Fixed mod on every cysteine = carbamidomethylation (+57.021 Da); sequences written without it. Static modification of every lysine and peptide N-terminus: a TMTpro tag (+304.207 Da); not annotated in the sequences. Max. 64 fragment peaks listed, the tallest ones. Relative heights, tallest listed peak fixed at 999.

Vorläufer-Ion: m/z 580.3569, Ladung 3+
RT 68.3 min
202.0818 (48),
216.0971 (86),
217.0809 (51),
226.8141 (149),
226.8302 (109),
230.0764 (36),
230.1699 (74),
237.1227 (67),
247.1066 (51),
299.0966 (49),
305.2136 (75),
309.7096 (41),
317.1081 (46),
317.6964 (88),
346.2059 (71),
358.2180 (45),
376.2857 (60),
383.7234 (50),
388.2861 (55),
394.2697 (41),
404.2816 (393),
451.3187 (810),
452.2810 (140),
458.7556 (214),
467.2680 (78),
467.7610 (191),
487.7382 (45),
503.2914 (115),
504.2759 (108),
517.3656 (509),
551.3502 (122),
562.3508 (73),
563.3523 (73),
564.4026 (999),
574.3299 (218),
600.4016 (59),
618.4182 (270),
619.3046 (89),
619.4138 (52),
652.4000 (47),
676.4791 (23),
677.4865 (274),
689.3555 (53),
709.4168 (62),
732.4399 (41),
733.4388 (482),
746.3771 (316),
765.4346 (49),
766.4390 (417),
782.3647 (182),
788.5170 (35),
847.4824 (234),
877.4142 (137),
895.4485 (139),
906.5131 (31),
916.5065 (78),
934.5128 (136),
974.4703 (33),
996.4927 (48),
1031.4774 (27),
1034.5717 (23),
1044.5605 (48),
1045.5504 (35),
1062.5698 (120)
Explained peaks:
564.4026	y2+
451.3187	y1+
517.3656	b2+
733.4388	b4+
404.2816	b1+
677.4865	y3+
618.4182	b3+
847.4824	b5+
934.5128	b6+
1062.5698	b7+
216.0971	int. SQ
916.5065	b6-H2O+
305.2136	whole tag
376.2857	a1+
600.4016	b3-H2O+
217.0809	int. TD
299.0966	int. DNS-H2O
202.0818	int. NS
1044.5605	b7-H2O+
317.1081	int. DNS
230.0764	int. DN
1045.5504	b7-NH3+
788.5170	y4-NH3+
906.5131	a6+
1034.5717	a7+
Match: VLTDNSQILK - near certain, 99%
Monoisotopic mass: 1738.0486 Da; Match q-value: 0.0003; Organism: Bdellovibrio bacteriovorus; Measured neutral mass: 1738.049 Da
Further peaks fit a co-eluting peptide: FVTGGPMGDAGLTGR, 3+, precursor 580.64. Ions: y5+ 503.2914, b2+ 551.3502, y6+ 574.3299, b3+ 652.4000, y7+ 689.3555, b4+ 709.4168, y8+ 746.3771, b5+ 766.4390, y9+ 877.4142, y10+ 974.4703

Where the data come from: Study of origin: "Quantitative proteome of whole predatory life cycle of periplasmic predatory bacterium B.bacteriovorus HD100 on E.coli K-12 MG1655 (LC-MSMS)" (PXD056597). Origin (species): Bdellovibrio bacteriovorus HD100. Sample details: strain: HD100 and K-12 MG1655; material: cell pellet; genotype: wild type; medium: Ca/HEPES buffer. Digested with trypsin. Spectra were acquired on Orbitrap Fusion Lumos.